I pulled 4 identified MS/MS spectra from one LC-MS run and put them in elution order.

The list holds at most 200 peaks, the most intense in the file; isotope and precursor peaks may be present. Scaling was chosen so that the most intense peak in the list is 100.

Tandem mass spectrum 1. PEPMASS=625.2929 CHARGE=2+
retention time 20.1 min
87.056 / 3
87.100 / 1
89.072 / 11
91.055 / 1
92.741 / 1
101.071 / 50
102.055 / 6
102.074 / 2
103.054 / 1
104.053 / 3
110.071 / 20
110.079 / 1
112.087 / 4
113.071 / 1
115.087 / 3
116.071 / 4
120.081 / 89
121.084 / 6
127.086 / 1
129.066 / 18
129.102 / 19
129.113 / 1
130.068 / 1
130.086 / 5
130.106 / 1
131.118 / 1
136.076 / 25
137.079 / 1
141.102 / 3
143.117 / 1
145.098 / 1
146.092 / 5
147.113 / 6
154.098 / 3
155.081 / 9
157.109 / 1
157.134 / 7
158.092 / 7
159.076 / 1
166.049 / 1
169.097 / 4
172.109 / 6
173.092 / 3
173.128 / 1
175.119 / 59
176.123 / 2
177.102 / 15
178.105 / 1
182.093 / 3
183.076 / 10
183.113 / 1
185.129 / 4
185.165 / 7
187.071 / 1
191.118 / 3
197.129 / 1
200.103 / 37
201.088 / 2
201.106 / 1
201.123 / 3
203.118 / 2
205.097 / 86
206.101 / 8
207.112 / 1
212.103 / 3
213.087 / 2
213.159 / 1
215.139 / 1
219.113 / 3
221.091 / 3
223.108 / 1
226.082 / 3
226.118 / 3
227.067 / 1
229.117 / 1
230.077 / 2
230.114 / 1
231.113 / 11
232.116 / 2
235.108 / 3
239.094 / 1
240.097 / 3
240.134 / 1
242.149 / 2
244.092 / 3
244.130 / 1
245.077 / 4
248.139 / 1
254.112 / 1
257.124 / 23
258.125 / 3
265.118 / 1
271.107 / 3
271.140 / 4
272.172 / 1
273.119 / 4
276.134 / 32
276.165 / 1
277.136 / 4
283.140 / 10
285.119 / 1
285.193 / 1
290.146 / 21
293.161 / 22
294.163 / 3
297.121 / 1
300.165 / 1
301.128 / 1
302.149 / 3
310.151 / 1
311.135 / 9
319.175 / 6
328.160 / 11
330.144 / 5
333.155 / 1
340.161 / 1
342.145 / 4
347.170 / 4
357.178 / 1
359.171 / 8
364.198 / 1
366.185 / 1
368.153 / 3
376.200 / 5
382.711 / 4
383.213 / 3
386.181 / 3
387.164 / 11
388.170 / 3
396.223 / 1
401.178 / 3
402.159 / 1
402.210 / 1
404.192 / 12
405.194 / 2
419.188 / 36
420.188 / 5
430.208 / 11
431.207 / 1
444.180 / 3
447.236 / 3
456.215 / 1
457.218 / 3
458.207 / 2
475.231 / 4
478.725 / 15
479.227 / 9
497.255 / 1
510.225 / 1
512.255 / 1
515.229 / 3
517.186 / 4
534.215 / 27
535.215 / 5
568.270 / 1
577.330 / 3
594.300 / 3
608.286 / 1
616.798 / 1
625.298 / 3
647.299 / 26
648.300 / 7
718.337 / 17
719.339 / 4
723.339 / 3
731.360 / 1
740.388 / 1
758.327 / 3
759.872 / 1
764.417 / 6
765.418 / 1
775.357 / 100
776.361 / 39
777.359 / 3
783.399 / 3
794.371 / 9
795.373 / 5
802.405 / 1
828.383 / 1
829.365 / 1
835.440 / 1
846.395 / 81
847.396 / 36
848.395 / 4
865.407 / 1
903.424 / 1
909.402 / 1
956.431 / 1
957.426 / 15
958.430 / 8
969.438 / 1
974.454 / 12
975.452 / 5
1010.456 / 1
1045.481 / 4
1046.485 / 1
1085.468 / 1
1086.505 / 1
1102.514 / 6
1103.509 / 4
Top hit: FGAQAGAIDEDR (prob. 0.99)
Modified residues: none | Precursor mass error: -1.8 ppm
Explained peaks: 775.357 is y7, 120.081 is F immonium, 205.097 is b2, 846.395 is y8, 175.119 is y1, 101.071 is Q immonium, 776.361 is y7 iso1, 200.103 is int(AQ), 847.396 is y8 iso1, 419.188 is y3, 276.134 is b3, 534.215 is y4, 647.299 is y5, 257.124 is int(GAQ), 290.146 is y2, 129.066 is int(GA), 718.337 is y6, 957.426 is y9-NH3, 478.725 is y9-H2O²⁺, 177.102 is a2, 404.192 is b4, 974.454 is y9, 328.160 is int(GAQA), 387.164 is b4-NH3, 479.227 is y9-H2O²⁺ iso1, 206.101 is b2 iso1, 958.430 is y9-NH3 iso1, 157.134 is int(AI-CO), 158.092 is y1-NH3, 648.300 is y5 iso1, 102.055 is E immonium, 121.084 is F immonium iso1, 1102.514 is y11, 172.109 is int(AQ-CO), 975.452 is y9 iso1, 420.188 is y3 iso1, 376.200 is a4, 535.215 is y4 iso1, 277.136 is b3 iso1, 517.186 is y4-NH3, 475.231 is b5, 112.087 is R-NH3 immonium, 1103.509 is y11 iso1, 848.395 is y8 iso2, 719.339 is y6 iso1, 1045.481 is y10, 273.119 is y2-NH3, 271.140 is int(AQA), 245.077 is int(DE), 185.129 is int(AI), 625.298 is precursor²⁺, 258.125 is int(GAQ) iso1, 401.178 is y3-H2O, 758.327 is y7-NH3, 515.229 is b6-NH3, 201.123 is int(ID-CO), 447.236 is a5, 388.170 is b4-NH3 iso1, 457.218 is b5-H2O, 777.359 is y7 iso2, 386.181 is b4-H2O, 102.074 is Q immonium iso1, 176.123 is y1 iso1, 242.149 is int(GAI), 405.194 is b4 iso1, 458.207 is b5-NH3, 157.109 is y1-H2O, 201.106 is int(AQ) iso1, 130.068 is int(GA) iso1, 229.117 is int(ID), 357.178 is int(GAID), 829.365 is y8-NH3, 1046.485 is y10 iso1, 248.139 is a3, 402.159 is y3-NH3, 178.105 is a2 iso1, 828.383 is y8-H2O, 227.067 is int(DE-H2O), 129.113 is R immonium

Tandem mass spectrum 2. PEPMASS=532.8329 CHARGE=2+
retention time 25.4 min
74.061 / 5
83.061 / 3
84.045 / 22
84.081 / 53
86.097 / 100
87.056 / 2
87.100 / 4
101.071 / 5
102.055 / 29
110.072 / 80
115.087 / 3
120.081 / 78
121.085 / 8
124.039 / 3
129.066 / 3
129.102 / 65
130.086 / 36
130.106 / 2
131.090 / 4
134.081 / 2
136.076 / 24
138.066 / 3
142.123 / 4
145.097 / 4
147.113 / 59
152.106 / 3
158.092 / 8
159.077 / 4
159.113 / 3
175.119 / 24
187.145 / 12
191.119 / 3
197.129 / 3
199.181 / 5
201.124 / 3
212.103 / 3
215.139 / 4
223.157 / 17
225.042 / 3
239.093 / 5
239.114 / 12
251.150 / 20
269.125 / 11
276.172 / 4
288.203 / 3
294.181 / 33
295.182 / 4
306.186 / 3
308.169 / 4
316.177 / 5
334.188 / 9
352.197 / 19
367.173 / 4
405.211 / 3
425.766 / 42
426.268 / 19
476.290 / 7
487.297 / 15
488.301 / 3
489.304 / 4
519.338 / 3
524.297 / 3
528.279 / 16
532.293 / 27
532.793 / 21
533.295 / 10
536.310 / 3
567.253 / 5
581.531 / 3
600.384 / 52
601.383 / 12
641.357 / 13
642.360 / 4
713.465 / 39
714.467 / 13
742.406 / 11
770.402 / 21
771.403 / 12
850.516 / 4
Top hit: LTHLLQALR (prob. 0.99)
Modified residues: none | Precursor mass error: +1.0 ppm
Explained peaks: 86.097 is L/I immonium, 110.072 is H immonium, 600.384 is y5, 425.766 is y7²⁺, 713.465 is y6, 175.119 is y1, 84.045 is Q-NH3 immonium, 251.150 is int(HL), 352.197 is b3, 426.268 is int(LLQA), 223.157 is int(HL-CO), 487.297 is y4, 714.467 is y6 iso1, 601.383 is y5 iso1, 239.114 is int(TH), 187.145 is a2, 334.188 is b3-H2O, 158.092 is y1-NH3, 476.290 is y8²⁺, 101.071 is Q immonium, 74.061 is T immonium, 215.139 is b2, 87.100 is L/I immonium iso1, 850.516 is y7, 488.301 is y4 iso1, 288.203 is y2, 197.129 is b2-H2O
Probable second peptide in the scan: ERLELEFK/2 at m/z 532.29, with 147.113 is y1, 294.181 is y2, 528.279 is b4, 536.310 is y4, 641.357 is b5, 770.402 is b6

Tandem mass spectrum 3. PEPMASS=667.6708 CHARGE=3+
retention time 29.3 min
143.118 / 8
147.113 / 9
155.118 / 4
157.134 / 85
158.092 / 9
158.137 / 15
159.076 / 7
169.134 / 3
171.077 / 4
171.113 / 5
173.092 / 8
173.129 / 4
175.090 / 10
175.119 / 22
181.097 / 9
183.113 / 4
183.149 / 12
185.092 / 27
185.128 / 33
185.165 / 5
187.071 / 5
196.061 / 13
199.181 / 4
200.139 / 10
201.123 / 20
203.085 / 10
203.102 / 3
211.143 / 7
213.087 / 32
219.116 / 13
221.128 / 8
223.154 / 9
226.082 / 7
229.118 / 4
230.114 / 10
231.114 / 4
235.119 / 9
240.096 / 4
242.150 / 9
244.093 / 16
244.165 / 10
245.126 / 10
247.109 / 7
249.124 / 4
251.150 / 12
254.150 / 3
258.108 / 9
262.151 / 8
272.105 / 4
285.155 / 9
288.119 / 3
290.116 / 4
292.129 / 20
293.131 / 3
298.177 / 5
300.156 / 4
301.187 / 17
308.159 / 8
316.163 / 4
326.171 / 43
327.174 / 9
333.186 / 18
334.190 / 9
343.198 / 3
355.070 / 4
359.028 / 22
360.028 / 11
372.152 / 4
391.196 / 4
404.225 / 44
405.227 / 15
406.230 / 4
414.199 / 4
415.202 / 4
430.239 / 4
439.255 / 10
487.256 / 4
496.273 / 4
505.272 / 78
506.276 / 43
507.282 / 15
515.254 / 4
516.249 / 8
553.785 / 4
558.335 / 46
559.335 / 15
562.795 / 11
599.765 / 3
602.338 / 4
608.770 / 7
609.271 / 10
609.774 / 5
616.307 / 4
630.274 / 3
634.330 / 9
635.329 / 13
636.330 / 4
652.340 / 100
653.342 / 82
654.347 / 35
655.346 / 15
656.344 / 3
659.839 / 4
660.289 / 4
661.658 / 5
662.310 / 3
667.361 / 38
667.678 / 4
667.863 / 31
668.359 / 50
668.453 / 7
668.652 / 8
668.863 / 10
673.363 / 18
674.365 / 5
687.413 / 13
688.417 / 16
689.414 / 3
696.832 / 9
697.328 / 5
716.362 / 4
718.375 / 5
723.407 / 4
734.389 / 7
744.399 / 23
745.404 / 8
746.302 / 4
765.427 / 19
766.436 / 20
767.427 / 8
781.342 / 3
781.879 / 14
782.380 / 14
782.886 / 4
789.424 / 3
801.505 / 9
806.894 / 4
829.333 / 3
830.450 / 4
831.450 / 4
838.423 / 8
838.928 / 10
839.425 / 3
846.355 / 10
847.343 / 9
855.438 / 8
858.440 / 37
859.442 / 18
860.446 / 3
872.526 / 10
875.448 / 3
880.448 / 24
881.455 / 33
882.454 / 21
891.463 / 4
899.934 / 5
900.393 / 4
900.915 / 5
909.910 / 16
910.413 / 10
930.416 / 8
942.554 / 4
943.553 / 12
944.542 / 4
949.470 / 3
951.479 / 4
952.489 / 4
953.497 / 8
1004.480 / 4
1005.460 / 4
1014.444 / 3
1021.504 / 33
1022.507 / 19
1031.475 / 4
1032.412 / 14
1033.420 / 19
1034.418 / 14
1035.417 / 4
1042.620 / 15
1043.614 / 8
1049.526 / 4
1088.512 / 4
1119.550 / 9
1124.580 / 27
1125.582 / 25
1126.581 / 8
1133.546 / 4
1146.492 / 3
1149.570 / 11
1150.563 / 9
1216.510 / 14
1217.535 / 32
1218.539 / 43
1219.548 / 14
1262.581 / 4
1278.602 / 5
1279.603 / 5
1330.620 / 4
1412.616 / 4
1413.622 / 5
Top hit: DPILGLNEQYNADTRPGK (prob. 0.99)
Modified residues: none | Precursor mass error: -2.9 ppm
Explained peaks: 558.335 is y5, 326.171 is b3, 858.440 is y8, 1021.504 is y9, 213.087 is b2, 185.092 is a2, 744.399 is y7, 1022.507 is y9 iso1, 859.442 is y8 iso1, 673.363 is y6, 301.187 is y3, 559.335 is y5 iso1, 782.380 is y14²⁺ iso1, 781.879 is y14²⁺, 1149.570 is y10, 838.928 is y15²⁺ iso1, 439.255 is b4, 696.832 is y12²⁺, 1150.563 is y10 iso1, 147.113 is y1, 285.155 is int(GLN), 327.174 is b3 iso1, 745.404 is y7 iso1, 838.423 is y15²⁺, 308.159 is b3-H2O, 1278.602 is y11, 674.365 is y6 iso1, 298.177 is a3, 1279.603 is y11 iso1, 697.328 is y12²⁺ iso1, 782.886 is y14²⁺ iso2, 496.273 is b5, 372.152 is int(NEQ), 1004.480 is y9-NH3, 414.199 is int(GLNE), 723.407 is b7, 288.119 is int(ADT), 860.446 is y8 iso2, 839.425 is y15²⁺ iso2

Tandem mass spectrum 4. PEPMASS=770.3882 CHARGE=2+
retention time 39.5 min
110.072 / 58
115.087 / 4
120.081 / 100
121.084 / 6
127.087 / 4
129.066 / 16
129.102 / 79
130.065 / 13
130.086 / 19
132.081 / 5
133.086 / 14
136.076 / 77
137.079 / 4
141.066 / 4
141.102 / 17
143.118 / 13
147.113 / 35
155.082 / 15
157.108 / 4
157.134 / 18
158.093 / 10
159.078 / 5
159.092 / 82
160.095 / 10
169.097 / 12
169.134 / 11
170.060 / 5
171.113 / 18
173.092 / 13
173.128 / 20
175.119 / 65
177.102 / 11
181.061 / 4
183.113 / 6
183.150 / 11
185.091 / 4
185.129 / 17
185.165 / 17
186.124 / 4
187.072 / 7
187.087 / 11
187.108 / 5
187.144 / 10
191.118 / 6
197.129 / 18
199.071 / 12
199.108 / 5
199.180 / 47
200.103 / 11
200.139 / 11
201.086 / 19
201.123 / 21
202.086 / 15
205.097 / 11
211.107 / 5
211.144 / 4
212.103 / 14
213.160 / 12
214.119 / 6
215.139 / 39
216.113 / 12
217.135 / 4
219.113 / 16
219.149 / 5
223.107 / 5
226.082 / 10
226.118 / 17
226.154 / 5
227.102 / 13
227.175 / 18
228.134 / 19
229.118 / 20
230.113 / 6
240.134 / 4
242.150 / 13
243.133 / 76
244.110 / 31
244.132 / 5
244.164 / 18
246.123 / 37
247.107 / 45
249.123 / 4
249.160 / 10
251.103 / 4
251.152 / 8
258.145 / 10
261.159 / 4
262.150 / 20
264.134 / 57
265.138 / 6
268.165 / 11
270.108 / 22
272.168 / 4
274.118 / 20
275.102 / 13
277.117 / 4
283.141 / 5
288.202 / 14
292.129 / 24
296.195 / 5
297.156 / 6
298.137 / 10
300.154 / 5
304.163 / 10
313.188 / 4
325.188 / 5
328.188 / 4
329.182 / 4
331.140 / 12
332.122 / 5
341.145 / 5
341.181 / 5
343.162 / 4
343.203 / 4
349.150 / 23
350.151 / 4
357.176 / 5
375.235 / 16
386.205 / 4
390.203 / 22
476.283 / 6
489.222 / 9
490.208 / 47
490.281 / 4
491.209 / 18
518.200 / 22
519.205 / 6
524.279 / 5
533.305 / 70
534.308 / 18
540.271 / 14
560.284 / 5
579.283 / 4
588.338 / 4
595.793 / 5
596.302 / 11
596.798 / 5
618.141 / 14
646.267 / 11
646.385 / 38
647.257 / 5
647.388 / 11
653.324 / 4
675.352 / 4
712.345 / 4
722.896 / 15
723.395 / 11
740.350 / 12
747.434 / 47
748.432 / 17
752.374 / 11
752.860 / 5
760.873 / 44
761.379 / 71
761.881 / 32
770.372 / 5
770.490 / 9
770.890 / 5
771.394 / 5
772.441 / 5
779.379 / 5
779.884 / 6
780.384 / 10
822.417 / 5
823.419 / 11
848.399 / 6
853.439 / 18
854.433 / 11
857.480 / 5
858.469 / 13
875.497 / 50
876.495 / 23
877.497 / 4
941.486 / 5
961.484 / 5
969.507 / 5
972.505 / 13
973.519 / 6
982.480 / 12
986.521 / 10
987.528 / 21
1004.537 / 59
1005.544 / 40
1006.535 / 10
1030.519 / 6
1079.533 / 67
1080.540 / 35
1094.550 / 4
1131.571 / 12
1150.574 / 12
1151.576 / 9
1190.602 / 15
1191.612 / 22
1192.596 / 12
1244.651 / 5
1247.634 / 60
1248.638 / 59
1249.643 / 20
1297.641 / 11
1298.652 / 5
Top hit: IEFAPEISESVYR (prob. 0.99)
Modified residues: none | Precursor mass error: +0.1 ppm
Explained peaks: 120.081 is F immonium, 136.076 is Y immonium, 243.133 is b2, 761.379 is precursor-H2O²⁺, 1079.533 is y9, 175.119 is y1, 215.139 is a2, 1080.540 is y9 iso1, 761.881 is precursor-H2O²⁺ iso1, 390.203 is b3, 853.439 is y7, 540.271 is y9²⁺, 740.350 is y6, 982.480 is y8, 1150.574 is y10, 1297.641 is y11, 158.093 is y1-NH3, 298.137 is int(APE), 1151.576 is y10 iso1, 121.084 is F immonium iso1, 1298.652 is y11 iso1, 524.279 is y4, 137.079 is Y immonium iso1, 157.108 is y1-H2O, 653.324 is y5

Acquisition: Peptides were produced with trypsin as the protease. Spectra were acquired on Q Exactive.